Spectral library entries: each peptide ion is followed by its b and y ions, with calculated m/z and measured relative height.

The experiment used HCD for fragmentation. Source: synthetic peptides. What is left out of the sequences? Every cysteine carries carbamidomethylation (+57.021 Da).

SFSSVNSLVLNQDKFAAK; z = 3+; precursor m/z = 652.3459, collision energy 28
(147.113, 8.1) [y1]
(218.150, 6.1) [y2]
(235.108, 37.4) [b2]
(289.187, 4.0) [y3]
(322.140, 7.1) [b3]
(436.255, 4.0) [y4]
(461.243, 2.0) [y8^2]
(564.350, 5.1) [y5]
(567.319, 5.1) [y10^2]
(623.861, 5.1) [y11^2]
(667.377, 10.1) [y12^2]
(679.377, 3.0) [y6]
(724.399, 40.4) [y13^2]
(773.933, 23.2) [y14^2]
(807.436, 4.0) [y7]
(817.449, 28.3) [y15^2]
(860.965, 100.0) [y16^2]
(921.479, 16.2) [y8]
(1034.563, 21.2) [y9]
(1133.631, 14.1) [y10]
(1246.715, 3.0) [y11]
(1333.747, 3.0) [y12]
(1447.790, 3.0) [y13]

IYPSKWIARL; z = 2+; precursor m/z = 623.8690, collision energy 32
(132.102, 2.0) [y1]
(277.155, 11.0) [b2]
(359.240, 4.0) [y3]
(393.753, 11.0) [y6^2]
(437.269, 7.0) [y7^2]
(472.324, 13.0) [y4]
(485.795, 81.0) [y8^2]
(558.322, 3.0) [b9^2]
(567.327, 26.0) [y9^2]
(658.404, 38.0) [y5]
(786.498, 11.0) [y6]
(873.531, 26.0) [y7]
(970.583, 100.0) [y8]

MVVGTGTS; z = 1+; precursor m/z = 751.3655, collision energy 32
(106.050, 4.0) [y1]
(207.098, 17.0) [y2]
(231.116, 100.0) [b2]
(264.119, 9.0) [y3]
(330.185, 15.0) [b3]
(365.167, 10.0) [y4]
(387.206, 14.0) [b4]
(422.188, 23.0) [y5]
(488.254, 5.0) [b5]
(521.257, 29.0) [y6]

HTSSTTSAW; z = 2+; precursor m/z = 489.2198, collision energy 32
(205.097, 100.0) [y1]
(239.114, 25.0) [b2]
(276.134, 24.0) [y2]
(326.146, 7.0) [b3]
(413.178, 8.0) [b4]
(514.226, 10.0) [b5]
(615.273, 9.0) [b6]
(702.305, 17.0) [b7]
(773.342, 19.0) [b8]

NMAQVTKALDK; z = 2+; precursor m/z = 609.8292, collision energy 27
(147.113, 20.0) [y1]
(246.091, 71.0) [b2]
(262.140, 23.0) [y2]
(317.128, 42.0) [b3]
(375.224, 7.0) [y3]
(445.186, 19.0) [b4]
(446.261, 11.0) [y4]
(451.769, 7.0) [y8^2]
(487.287, 63.0) [y9^2]
(544.255, 12.0) [b5]
(552.808, 32.0) [y10^2]
(574.356, 10.0) [y5]
(645.302, 5.0) [b6]
(675.404, 47.0) [y6]
(773.397, 1.0) [b7]
(774.472, 46.0) [y7]
(844.435, 7.0) [b8]
(902.531, 59.0) [y8]
(957.519, 15.0) [b9]
(973.568, 100.0) [y9]
(1072.546, 19.0) [b10]

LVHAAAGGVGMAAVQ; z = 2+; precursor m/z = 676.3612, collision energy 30
(147.076, 100.0) [y1]
(246.145, 51.0) [y2]
(317.182, 6.0) [y3]
(350.219, 6.0) [b3]
(388.219, 4.0) [y4]
(417.235, 16.0) [b10^2]
(421.256, 7.0) [b4]
(482.755, 39.0) [b11^2]
(492.293, 12.0) [b5]
(518.274, 41.0) [b12^2]
(553.792, 11.0) [b13^2]
(563.330, 14.0) [b6]
(576.281, 1.0) [y6]
(620.352, 4.0) [b7]
(677.373, 12.0) [b8]
(732.371, 5.0) [y8]
(776.441, 22.0) [b9]
(833.463, 44.0) [b10]
(964.503, 21.0) [b11]
(1035.540, 24.0) [b12]
(1106.578, 45.0) [b13]
(1205.646, 17.0) [b14]

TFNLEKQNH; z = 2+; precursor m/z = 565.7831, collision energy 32
(156.077, 65.0) [y1]
(249.123, 60.0) [b2]
(270.120, 34.0) [y2]
(363.166, 39.0) [b3]
(441.725, 31.0) [y7^2]
(515.259, 27.0) [y8^2]
(526.273, 45.0) [y4]
(655.316, 59.0) [y5]
(768.400, 57.0) [y6]
(882.443, 100.0) [y7]